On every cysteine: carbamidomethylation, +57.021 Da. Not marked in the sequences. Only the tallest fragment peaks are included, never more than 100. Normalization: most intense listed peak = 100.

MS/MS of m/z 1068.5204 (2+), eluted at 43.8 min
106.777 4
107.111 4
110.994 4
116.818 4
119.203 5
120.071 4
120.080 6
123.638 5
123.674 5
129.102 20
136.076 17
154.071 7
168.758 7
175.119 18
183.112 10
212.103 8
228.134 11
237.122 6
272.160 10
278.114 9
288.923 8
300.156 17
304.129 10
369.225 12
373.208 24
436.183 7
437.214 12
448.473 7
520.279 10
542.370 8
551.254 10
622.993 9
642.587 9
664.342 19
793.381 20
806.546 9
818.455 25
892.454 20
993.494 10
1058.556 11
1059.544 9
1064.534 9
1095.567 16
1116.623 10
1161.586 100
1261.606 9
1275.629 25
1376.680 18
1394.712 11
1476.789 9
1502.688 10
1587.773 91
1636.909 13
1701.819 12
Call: none found

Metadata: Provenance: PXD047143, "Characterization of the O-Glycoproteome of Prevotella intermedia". Sample origin: Prevotella intermedia ATCC 25611 = DSM 20706. Recorded for this sample: strain: ATCC 25611. Peptides were produced with trypsin as the protease. Run on Orbitrap Fusion Lumos.